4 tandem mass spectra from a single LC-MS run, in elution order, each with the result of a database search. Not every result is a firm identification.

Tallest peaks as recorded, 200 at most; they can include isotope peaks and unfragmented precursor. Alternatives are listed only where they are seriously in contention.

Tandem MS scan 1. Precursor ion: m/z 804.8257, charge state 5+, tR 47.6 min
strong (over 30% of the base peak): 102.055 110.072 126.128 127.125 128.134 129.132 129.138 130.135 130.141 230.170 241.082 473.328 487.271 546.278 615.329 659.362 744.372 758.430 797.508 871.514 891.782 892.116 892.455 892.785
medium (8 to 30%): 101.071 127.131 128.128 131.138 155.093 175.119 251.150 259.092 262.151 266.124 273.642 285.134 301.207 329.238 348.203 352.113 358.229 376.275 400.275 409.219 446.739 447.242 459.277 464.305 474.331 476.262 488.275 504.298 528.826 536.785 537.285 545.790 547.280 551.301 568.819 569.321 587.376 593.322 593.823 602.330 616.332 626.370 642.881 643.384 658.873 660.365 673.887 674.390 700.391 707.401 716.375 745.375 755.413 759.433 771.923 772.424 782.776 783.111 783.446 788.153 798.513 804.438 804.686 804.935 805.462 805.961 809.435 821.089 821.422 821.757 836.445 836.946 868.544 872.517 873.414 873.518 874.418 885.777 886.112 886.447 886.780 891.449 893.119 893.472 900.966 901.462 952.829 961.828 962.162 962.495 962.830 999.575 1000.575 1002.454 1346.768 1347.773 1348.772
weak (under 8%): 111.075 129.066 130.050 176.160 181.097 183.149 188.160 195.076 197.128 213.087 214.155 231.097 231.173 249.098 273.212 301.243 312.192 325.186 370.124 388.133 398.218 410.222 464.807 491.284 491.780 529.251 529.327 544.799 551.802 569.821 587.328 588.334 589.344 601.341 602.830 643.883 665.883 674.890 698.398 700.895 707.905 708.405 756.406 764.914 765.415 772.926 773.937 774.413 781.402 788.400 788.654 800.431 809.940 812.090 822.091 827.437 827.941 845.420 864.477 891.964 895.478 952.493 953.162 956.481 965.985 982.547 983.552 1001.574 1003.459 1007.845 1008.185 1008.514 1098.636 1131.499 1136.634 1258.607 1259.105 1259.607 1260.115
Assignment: (+229.16)-AGEQEEEEEEVEEK(+229.16)K(+229.16)PDPLHQLVLHFSR selected as M+1
Reliability: secure
Annotated peaks: immonium H (110.072), b17³⁺ M+1 (892.116), b17³⁺ M+2 (892.455), b17³⁺ (891.782), whole tag (230.170), b3 (487.271), b4 (615.329), y5 (659.362), y7 (871.514), b5 (744.372), y6 (758.430), int. EE-H2O (241.082), immonium E (102.055), tag reporter (129.138), b17³⁺ M+3 (892.785), y4 (546.278), tag reporter (130.141), tag reporter (126.128), tag reporter (128.134), tag reporter (129.132), tag reporter (130.135), tag reporter (127.125), tag reporter (127.131), tag reporter (128.128), b6 (873.414), y8 (999.575), y11 (1346.768), int. EE (259.092), y7 M+1 (872.517), b19³⁺ M+1 (962.162), y11 M+1 (1347.773), y6 M+1 (759.433), y3 (409.219), tag reporter (131.138), y1 (175.119), b2 (358.229), y5 M+1 (660.365), y8 M+1 (1000.575), int. HQ (266.124), b15³⁺ M+1 (821.422), b15³⁺ (821.089), b19³⁺ M+2 (962.495), b1 (301.207), y9²⁺ (568.819), y11²⁺ M+1 (674.390), b4 M+1 (616.332), b5 M+1 (745.375), b19³⁺ (961.828), b7 (1002.454), y11²⁺ (673.887), y4 M+1 (547.280), int. LH (251.150), a3 (459.277), y11 M+2 (1348.772), y4²⁺ (273.642), b3 M+1 (488.275), b6 M+1 (874.418), a5 (716.375), int. HF (285.134), b15³⁺ M+2 (821.757), int. PLHQ (476.262), y2 (262.151), b19³⁺ M+3 (962.830), immonium Q (101.071), int. PLH (348.203), y9²⁺ M+1 (569.321), y7 M+2 (873.518), y8-NH3²⁺ (491.780), y8-H2O²⁺ (491.284), y9 (1136.634), b7 M+1 (1003.459), int. EEE-H2O (370.124), b8 (1131.499), int. PD (213.087), y8-NH3 (982.547), y11²⁺ M+2 (674.890), b15³⁺ M+3 (822.091), whole tag M+1 (231.173), int. PLHQL (589.344), int. LHF (398.218), a6 (845.420), y9²⁺ M+2 (569.821), immonium H M+1 (111.075), int. EE-CO (231.097), a1 (273.212), y8-NH3 M+1 (983.552), y4-NH3 (529.251), y3 M+1 (410.222), int. EEE (388.133), y8 M+2 (1001.574)

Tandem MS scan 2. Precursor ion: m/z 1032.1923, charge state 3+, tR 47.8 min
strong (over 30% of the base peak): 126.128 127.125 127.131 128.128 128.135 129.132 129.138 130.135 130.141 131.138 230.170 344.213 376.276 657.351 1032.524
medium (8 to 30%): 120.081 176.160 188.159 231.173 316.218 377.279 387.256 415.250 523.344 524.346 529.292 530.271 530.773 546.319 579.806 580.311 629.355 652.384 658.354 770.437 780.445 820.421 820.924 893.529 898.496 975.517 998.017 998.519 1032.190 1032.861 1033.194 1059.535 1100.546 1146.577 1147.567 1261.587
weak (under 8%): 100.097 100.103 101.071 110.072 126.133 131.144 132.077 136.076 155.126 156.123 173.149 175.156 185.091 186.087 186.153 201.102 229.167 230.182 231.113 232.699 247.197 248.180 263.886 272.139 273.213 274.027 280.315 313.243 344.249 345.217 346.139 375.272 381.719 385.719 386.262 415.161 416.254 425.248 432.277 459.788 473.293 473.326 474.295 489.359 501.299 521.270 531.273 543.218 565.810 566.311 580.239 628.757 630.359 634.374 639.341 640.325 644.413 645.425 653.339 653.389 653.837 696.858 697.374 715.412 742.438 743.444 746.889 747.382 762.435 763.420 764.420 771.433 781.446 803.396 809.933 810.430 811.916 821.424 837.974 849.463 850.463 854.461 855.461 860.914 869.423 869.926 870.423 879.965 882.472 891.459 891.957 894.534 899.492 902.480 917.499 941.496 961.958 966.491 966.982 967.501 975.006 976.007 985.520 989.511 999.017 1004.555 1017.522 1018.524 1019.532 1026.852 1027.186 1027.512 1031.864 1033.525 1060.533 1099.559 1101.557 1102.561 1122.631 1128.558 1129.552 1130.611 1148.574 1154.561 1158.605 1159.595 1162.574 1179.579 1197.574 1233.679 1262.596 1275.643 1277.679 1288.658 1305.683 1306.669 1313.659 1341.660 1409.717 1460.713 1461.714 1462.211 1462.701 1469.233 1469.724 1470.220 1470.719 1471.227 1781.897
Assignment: (+229.16)-NANQIQSDNVYK(+229.16)DEYN(-17.03)SFFK(+229.16)
Reliability: favoured
Annotated peaks: whole tag (230.170), tag reporter (126.128), tag reporter (129.132), tag reporter (129.138), tag reporter (127.125), tag reporter (128.128), tag reporter (128.135), tag reporter (130.135), tag reporter (130.141), tag reporter (127.131), y1 (376.276), b4 (657.351), tag reporter (131.138), precursor³⁺ M+1 (1032.524), b1 (344.213), y2 (523.344), b3 (529.292), precursor³⁺ M+2 (1032.861), b2 (415.250), a2 (387.256), precursor³⁺ (1032.190), b4 M+1 (658.354), y12²⁺ (998.017), a4 (629.355), b6 (898.496), y12²⁺ M+1 (998.519), b8 (1100.546), immonium F (120.081), precursor³⁺ M+3 (1033.194), b5 (770.437), y7 (1146.577), b13²⁺ M+1 (975.517), y1 M+1 (377.279), y2 M+1 (524.346), whole tag M+1 (231.173), y8 (1261.587), a1 (316.218), y10²⁺ M+1 (891.957), y6 (1017.522), y10²⁺ (891.459), b5 M+1 (771.433), y5 (854.461), y12²⁺ M+2 (999.017), y7-H2O (1128.558), y6 M+1 (1018.524), b6 M+1 (899.492), b13²⁺ (975.006), a3 (501.299), immonium Y (136.076), b4-NH3 (640.325), y8 M+1 (1262.596), b7 (985.520), a5 (742.438), y9²⁺ (809.933), y12-NH3²⁺ (989.511), immonium Q (101.071), b8 M+1 (1101.557), b12²⁺ (917.499), b8 M+2 (1102.561), tag reporter (126.133), y15-NH3²⁺ (1154.561), a4 M+1 (630.359), b4-H2O (639.341), b10 (1313.659), y5 M+1 (855.461), b2 M+1 (416.254), y10 (1781.897), tag reporter (131.144), y9²⁺ M+1 (810.430), b13-NH3²⁺ (966.491), b9-NH3 (1197.574), y7-H2O M+1 (1129.552), int. K(+229.16)D (473.293), a5 M+1 (743.444), y6 M+2 (1019.532), b1 M+1 (345.217), int. AN (186.087)

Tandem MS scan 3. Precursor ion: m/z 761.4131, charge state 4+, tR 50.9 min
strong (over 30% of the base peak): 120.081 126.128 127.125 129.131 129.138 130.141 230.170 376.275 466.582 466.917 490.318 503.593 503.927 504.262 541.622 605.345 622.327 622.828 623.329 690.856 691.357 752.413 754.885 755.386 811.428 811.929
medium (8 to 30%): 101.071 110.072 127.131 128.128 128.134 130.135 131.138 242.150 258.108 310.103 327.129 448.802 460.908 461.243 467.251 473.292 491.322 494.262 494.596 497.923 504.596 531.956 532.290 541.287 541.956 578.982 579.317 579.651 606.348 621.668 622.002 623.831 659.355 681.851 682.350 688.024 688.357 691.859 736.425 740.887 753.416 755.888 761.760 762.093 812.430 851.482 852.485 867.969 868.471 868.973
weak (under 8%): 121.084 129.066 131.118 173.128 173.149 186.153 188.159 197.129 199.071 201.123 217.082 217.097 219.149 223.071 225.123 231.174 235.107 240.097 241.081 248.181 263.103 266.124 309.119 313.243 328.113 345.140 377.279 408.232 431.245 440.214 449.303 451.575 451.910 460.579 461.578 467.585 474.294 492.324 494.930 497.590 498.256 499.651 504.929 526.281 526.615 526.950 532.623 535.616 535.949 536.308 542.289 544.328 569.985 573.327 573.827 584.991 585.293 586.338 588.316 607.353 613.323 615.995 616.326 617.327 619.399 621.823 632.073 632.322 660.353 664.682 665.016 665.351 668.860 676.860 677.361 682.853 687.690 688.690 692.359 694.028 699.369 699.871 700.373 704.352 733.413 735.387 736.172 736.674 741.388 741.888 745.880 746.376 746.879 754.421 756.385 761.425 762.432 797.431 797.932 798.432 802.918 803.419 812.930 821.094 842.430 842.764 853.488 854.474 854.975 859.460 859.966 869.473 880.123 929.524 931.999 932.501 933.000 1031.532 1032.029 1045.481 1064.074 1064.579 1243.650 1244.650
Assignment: (+229.16)-SNIDRLE(+14.02)GDHQLLQESLVFDNK(+229.16)
Reliability: favoured
Not ruled out: (+229.16)-SNIDRLEGD(+14.02)HQLLQESLVFDNK(+229.16), outside chance
The doubt is over which residue is modified.
Annotated peaks for the first candidate: b9²⁺ (622.327), b11³⁺ (503.593), b11³⁺ M+1 (503.927), y2 (490.318), whole tag (230.170), b9²⁺ M+1 (622.828), b10²⁺ (690.856), b10²⁺ M+1 (691.357), b11³⁺ M+2 (504.262), y4 (752.413), y3 (605.345), b11²⁺ (754.885), b11²⁺ M+1 (755.386), immonium F (120.081), b12³⁺ M+1 (541.622), b12²⁺ M+1 (811.929), tag reporter (127.125), tag reporter (129.131), tag reporter (130.141), b9²⁺ M+2 (623.329), tag reporter (129.138), y1 (376.275), b12²⁺ (811.428), tag reporter (126.128), b12³⁺ (541.287), tag reporter (128.134), tag reporter (127.131), b10²⁺ M+2 (691.859), tag reporter (128.128), tag reporter (130.135), immonium H (110.072), y4 M+1 (753.416), b11²⁺ M+2 (755.888), b12³⁺ M+2 (541.956), immonium Q (101.071), b4 (659.355), b13²⁺ M+1 (868.471), y2 M+1 (491.322), b12²⁺ M+2 (812.430), y5 (851.482), tag reporter (131.138), b13²⁺ (867.969), int. QES-H2O (327.129), y3 M+1 (606.348), b14³⁺ M+1 (622.002), b11³⁺ M+3 (504.596), b10-NH3²⁺ (682.350), b13²⁺ M+2 (868.973), b10³⁺ (460.908), b10³⁺ M+1 (461.243), b14³⁺ (621.668), int. QL (242.150), y2-NH3 (473.292), b13³⁺ (578.982), b13³⁺ M+1 (579.317), y5 M+1 (852.485), b9²⁺ M+3 (623.831), b10-H2O²⁺ (681.851), b13³⁺ M+2 (579.651), int. QE (258.108), int. QES (345.140), b10²⁺ M+3 (692.359), b9 (1243.650), y4 M+2 (754.421), b4 M+1 (660.353), b11²⁺ M+3 (756.385), b5-NH3 (798.432), b12²⁺ M+3 (812.930), b9 M+1 (1244.650), b11-NH3²⁺ (746.376), b12³⁺ M+3 (542.289), b10-NH3²⁺ M+1 (682.853), whole tag M+1 (231.174), int. HQ (266.124), int. QE-H2O (240.097), y1 M+1 (377.279), b5²⁺ (408.232), int. SL-CO (173.128), b11-NH3²⁺ M+1 (746.879), b15³⁺ M+2 (665.351), b16-NH3²⁺ (1031.532), b14²⁺ M+1 (932.501), b16-NH3²⁺ M+1 (1032.029), b10³⁺ M+2 (461.578), int. ES-H2O (199.071), immonium F M+1 (121.084), int. FD (263.103), int. FD-CO (235.107), b12-NH3²⁺ (802.918), b12-NH3²⁺ M+1 (803.419), b13²⁺ M+3 (869.473), b11-H2O²⁺ (745.880), int. SL (201.123), b14²⁺ (931.999), y3-NH3 (588.316), b15³⁺ M+1 (665.016), y5 M+2 (853.488), y3 M+2 (607.353), b2 (431.245), y2-NH3 M+1 (474.294), b7²⁺ (536.308), y4-NH3 (735.387), b3 (544.328), int. ES (217.082), y2 M+2 (492.324), b13-NH3²⁺ M+1 (859.966), b15³⁺ (664.682), b9-H2O²⁺ (613.323), b13-NH3²⁺ (859.460), b14²⁺ M+2 (933.000)

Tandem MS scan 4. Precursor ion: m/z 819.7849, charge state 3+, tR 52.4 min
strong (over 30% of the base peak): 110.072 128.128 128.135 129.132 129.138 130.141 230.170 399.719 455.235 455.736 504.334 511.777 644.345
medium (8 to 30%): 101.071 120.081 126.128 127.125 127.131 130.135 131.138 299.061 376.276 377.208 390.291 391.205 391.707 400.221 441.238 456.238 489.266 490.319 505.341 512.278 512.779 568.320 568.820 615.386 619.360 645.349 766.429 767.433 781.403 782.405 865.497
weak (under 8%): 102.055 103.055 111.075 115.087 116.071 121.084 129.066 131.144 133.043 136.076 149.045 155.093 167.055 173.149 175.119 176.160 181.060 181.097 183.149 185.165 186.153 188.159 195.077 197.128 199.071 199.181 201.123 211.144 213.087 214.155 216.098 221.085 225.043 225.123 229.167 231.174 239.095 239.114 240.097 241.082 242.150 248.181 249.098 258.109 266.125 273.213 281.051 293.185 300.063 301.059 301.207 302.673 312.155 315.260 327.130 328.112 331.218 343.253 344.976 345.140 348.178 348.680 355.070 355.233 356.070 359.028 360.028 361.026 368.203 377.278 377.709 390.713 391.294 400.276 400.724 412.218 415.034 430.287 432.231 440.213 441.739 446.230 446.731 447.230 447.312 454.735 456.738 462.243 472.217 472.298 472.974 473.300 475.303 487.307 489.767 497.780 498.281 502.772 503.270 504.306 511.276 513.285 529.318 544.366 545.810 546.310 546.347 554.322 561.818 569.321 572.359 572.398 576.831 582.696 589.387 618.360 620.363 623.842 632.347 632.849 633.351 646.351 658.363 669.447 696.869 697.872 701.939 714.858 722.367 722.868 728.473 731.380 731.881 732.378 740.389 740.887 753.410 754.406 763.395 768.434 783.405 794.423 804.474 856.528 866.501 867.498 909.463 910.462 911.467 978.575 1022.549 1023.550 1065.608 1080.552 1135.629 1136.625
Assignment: unidentified

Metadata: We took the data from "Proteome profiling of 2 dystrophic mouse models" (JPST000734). Sample source (organism): Mus musculus. The sample: strain: C57BL/6 background; material: tibialis anterior muscle; health: mixed: healthy and Duchenne muscular dystrophy models; multiplexed genotypes: wild type, mdx, mdx52 (3 mice each); fraction: IEF fraction 58. The digest was prepared with trypsin. Instrument: Q Exactive, HCD.